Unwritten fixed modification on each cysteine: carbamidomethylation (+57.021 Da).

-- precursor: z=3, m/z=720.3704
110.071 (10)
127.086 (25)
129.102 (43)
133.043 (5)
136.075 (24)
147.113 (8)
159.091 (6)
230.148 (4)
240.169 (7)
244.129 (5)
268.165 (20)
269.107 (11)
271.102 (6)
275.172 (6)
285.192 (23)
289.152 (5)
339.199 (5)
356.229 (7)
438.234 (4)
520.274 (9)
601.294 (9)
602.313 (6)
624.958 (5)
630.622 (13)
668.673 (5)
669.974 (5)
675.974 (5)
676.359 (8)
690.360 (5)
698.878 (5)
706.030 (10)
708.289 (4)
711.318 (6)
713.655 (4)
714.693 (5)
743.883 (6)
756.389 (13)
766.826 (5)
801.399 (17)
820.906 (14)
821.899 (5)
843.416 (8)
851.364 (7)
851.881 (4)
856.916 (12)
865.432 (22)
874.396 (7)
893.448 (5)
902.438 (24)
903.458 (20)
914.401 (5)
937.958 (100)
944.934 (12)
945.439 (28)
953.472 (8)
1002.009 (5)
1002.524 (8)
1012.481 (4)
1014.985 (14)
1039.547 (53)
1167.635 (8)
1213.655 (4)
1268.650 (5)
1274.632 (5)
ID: LK[Carbamyl]AYEDQTKPVLEYYQK, probability 80% / [Carbamyl]-LKAYEDQTKPVLEYYQK, probability 5%
Source protein: GTP:AMP phosphotransferase AK3, mitochondrial (AK3, Q9UIJ7)
Protein's organism: Homo sapiens
Observed mass: 2158.089 Da
Peak labels for the first candidate: 937.958 y15^2, 1039.547 y8, 129.102 y1-H2O, 902.438 y14^2, 136.075 imm. Y, 285.192 b2, 268.165 b2-NH3, 1014.985 y16-NH3^2, 820.906 y13^2, 756.389 y12^2, 520.274 y8^2, 601.294 y4, 1167.635 y9, 147.113 y1, 843.416 y6, 874.396 b7-NH3, 356.229 b3, 275.172 y2, 602.313 PVLEY internal, 714.693 prec-NH3^3, 339.199 b3-NH3, 690.360 y11-NH3^2, 893.448 y14-H2O^2, 698.878 y11^2, 438.234 y3, 230.148 TK internal

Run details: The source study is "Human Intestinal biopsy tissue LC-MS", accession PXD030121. Sample species: Homo sapiens. Proteomic analysis of colon biopsy tissue from ulcerative colitis patients, comparing responders and non-responders to infliximab, and severe versus mild disease without infliximab history. The aim is to identify candidate drug targets and predictors of non-response to infliximab. The sample: material: colon biopsy tissue; clinical group: severe ulcerative colitis; treatment: none (no infliximab history). Protease: trypsin. The mass spectrometer used was Orbitrap Exploris 480, with HCD as the fragmentation method.